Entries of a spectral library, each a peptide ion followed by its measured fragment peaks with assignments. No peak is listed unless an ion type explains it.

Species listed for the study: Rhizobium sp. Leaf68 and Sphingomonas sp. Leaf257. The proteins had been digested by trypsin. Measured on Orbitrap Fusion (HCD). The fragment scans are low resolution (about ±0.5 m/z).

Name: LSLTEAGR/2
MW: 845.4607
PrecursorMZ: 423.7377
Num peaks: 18
157.08 37 y1-H2O
158.06 80 y1-NH3
173.10 462 a2
175.12 179 y1
183.13 75 b2-H2O
201.07 312 b2
215.13 127 y2-NH3
232.11 62 y2
296.16 80 b3-H2O
303.16 393 y3
358.15 100 y7-H2O^2+
414.25 70 y4-H2O
432.22 405 y4
533.34 999 y5
534.35 56 y5 isotope
646.37 512 y6
733.41 526 y7
734.32 33 y7 isotope
Assignment confidence: very high, 98%

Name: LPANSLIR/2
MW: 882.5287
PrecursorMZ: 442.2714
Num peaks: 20
157.13 91 y1-H2O
175.17 193 y1
183.15 111 a2
211.19 64 b2
282.17 23 b3
288.23 46 y2
385.77 999 y7^2+
483.26 27 b5
488.32 148 y4
489.26 23 y4 isotope
584.42 23 y5-H2O
585.38 55 y5-NH3
586.33 26 y5-NH3 isotope
602.40 505 y5
603.39 61 y5 isotope
656.39 54 y6-NH3
673.41 639 y6
674.43 67 y6 isotope
770.49 260 y7
771.49 32 y7 isotope
Assignment confidence: very high, 99%

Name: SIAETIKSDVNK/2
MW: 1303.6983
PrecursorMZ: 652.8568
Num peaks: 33
129.13 248 y1-H2O
147.05 168 y1
173.10 999 a2
201.14 607 b2
261.13 203 y2
272.11 208 b3
360.17 253 y3
401.15 94 b4
452.76 115 y8^2+
475.26 74 y4
484.25 142 b5-H2O
502.24 99 b5
508.41 88 y9-H2O^2+
517.39 195 y9^2+
552.95 666 y10^2+
562.28 246 y5
609.33 64 y11^2+
644.04 237 precursor-H2O^2+
672.43 71 y6-H2O
690.32 356 y6
691.31 57 y6 isotope
803.51 223 y7
804.49 55 y7 isotope
904.52 271 y8
905.49 102 y8 isotope
945.44 133 b9
1033.58 143 y9
1034.64 59 y9 isotope
1044.57 84 b10
1086.56 52 y10-H2O
1087.61 87 y10-NH3
1104.60 354 y10
1105.61 148 y10 isotope
Assignment confidence: very high, 99%

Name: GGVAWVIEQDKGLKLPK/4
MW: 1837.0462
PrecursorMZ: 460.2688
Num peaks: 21
115.10 129 b2
129.09 597 y1-H2O
147.11 262 y1
159.04 316 imm(W)
214.17 375 b3
226.19 340 y2-H2O
244.13 999 y2
285.19 124 b4
339.25 91 y3-H2O
357.23 300 y3
392.52 122 y7^2+
578.59 445 y10^2+
598.47 106 y5
635.17 953 y11^2+
655.45 205 y6
656.50 99 y6 isotope
684.69 794 y12^2+
766.51 96 y7-NH3
777.75 92 y13^2+
783.52 111 y7
1026.70 155 y9
Assignment confidence: very high, 99%

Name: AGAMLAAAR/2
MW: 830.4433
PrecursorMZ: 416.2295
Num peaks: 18
129.09 298 b2
157.09 77 y1-H2O
175.09 390 y1
200.14 393 b3
229.09 82 y2-NH3
246.16 65 y2
300.21 57 y3-NH3
313.13 31 b4-H2O
317.17 174 y3
331.12 46 b4
388.26 852 y4
389.27 61 y4 isotope
501.33 999 y5
502.36 73 y5 isotope
615.35 30 y6-NH3
632.40 333 y6
703.42 90 y7
760.39 84 y8
Assignment confidence: very high, 99%